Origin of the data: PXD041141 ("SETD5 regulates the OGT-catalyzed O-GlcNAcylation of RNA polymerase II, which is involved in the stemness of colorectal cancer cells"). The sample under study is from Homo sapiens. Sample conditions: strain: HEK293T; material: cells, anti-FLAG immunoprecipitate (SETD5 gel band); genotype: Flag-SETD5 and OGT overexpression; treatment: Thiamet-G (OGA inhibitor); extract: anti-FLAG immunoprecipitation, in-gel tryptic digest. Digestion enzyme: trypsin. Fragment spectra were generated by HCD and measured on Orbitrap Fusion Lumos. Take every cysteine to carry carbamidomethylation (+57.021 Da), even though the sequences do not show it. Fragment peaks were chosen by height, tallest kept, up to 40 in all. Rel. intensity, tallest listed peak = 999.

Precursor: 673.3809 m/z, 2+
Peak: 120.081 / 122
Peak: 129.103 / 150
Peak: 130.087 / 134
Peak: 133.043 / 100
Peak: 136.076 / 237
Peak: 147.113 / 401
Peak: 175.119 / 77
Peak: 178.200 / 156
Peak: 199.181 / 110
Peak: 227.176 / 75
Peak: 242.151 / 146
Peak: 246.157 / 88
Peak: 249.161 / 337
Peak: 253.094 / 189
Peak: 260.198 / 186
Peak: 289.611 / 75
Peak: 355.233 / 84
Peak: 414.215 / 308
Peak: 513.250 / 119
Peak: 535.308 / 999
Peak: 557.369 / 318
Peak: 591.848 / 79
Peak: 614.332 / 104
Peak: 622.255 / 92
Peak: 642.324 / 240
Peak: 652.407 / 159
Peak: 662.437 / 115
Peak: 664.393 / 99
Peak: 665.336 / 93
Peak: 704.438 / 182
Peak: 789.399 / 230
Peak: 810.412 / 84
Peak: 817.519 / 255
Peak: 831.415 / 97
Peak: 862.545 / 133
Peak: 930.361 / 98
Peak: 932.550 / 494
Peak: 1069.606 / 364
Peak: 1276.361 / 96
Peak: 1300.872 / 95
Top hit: YIHDLFPSLIK [0.99]
Mods: none
Chemical formula: C66H100N14O16
Explained intensity: 75%
Cleavages seen: 8 of 10
Protein match: Ubiquitin carboxyl-terminal hydrolase 34 (USP34, Q70CQ2)
Residues: 424-434
Measured neutral mass: 1344.747 Da
Explained peaks: 120.081 -> imm. F; 129.103 -> y1-H2O; 130.087 -> y1-NH3; 136.076 -> imm. Y; 147.113 -> y1; 199.181 -> internal-LI-CO; 227.176 -> internal-LI; 249.161 -> a2; 253.094 -> internal-HD; 260.198 -> y2; 414.215 -> b3; 513.250 -> internal-HDLF; 535.308 -> y9²⁺; 557.369 -> y5; 591.848 -> y10²⁺; 614.332 -> a5; 642.324 -> b5; 704.438 -> y6; 789.399 -> b6; 817.519 -> y7; 932.550 -> y8; 1069.606 -> y9